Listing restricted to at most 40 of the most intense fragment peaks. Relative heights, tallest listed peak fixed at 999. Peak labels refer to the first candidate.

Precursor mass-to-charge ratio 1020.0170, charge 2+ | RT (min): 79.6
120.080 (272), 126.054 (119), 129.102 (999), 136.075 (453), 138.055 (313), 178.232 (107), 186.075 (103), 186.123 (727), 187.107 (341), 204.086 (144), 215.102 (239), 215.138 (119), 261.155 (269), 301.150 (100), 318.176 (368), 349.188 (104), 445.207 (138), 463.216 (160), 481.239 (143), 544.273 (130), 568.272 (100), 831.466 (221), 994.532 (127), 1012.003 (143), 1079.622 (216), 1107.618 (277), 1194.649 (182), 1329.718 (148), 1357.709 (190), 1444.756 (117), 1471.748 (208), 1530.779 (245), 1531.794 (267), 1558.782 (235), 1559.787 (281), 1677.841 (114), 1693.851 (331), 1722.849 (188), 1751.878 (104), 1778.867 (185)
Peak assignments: 261.155 y2, 318.176 y3, 481.239 y4, 568.272 y5, 1677.841 y14, 215.102 b2, 463.216 b4, 831.466 b7, 994.532 b8, 1107.618 b9, 1194.649 b10, 1357.709 b11, 1471.748 b12, 1558.782 b13, 1778.867 b15, 301.150 y3-NH3, 1559.787 y13-NH3, 445.207 b4-H2O, 544.273 b5-H2O, 187.107 a2, 1079.622 a9, 1329.718 a11, 1530.779 a13, 186.123 int GK, 349.188 int YGK, 120.080 immonium F, 136.075 immonium Y, 1531.794 a13 iso1
First choice: DVFTVIRYISYNSYGKN (high)
Mods: none; Chemical formula: C94H139N23O28; Theoretical neutral mass: 2038.0160 Da; Backbone bonds with an ion: 12 of 16; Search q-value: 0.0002; Species: Homo sapiens; Precursor neutral mass: 2038.019 Da; Order not shown by the fragments: D1-V2, V5-R7, K16-N17

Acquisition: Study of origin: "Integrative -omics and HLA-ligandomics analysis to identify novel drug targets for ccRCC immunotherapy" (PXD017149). Sample species: Homo sapiens. The peptides under study were measured in the absence of a protease digestion step. The instrument was LTQ Orbitrap, and the fragmentation method was HCD.